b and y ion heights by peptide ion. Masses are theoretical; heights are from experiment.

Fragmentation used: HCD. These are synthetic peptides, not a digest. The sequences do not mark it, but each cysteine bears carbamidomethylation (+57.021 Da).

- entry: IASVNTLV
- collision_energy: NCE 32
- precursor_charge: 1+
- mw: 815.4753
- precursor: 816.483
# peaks
185.128: 685 [b2]
231.170: 356 [y2]
272.160: 1000 [b3]
332.218: 68 [y3]
371.229: 247 [b4]
446.261: 110 [y4]
485.272: 247 [b5]
586.320: 466 [b6]
699.404: 137 [b7]

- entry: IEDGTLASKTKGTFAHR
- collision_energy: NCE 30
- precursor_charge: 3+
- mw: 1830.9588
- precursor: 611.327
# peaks
175.119: 100 [y1]
243.134: 300 [b2]
312.178: 20 [y2]
358.161: 50 [b3]
383.215: 30 [y3]
408.727: 10 [y7^2]
459.251: 20 [y8^2]
516.230: 20 [b5]
523.299: 30 [y9^2]
530.283: 30 [y4]
566.815: 110 [y10^2]
602.333: 190 [y11^2]
631.331: 30 [y5]
658.875: 170 [y12^2]
688.353: 160 [y6]
709.399: 70 [y13^2]
737.910: 300 [y14^2]
795.423: 1000 [y15^2]
816.448: 70 [y7]
859.945: 560 [y16^2]
917.495: 120 [y8]
1045.590: 30 [y9]
1132.622: 60 [y10]
1203.659: 30 [y11]

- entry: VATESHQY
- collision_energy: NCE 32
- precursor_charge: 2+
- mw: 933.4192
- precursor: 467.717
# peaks
171.113: 740 [b2]
182.081: 190 [y1]
272.160: 50 [b3]
310.140: 210 [y2]
377.180: 40 [b7^2]
382.664: 80 [y6^2]
447.199: 350 [y3]
534.231: 510 [y4]
663.273: 270 [y5]
753.353: 40 [b7]
764.321: 1000 [y6]
835.358: 680 [y7]

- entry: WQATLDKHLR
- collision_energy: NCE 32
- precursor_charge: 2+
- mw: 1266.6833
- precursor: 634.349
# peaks
175.119: 160 [y1]
288.203: 60 [y2]
315.145: 330 [b2]
386.182: 100 [b3]
391.238: 20 [y6^2]
425.262: 140 [y3]
441.761: 60 [y7^2]
477.280: 100 [y8^2]
541.309: 90 [y9^2]
547.293: 30 [b9^2]
553.357: 280 [y4]
668.384: 140 [y5]
715.341: 20 [b6]
781.468: 170 [y6]
882.516: 290 [y7]
953.553: 1000 [y8]
1081.611: 130 [y9]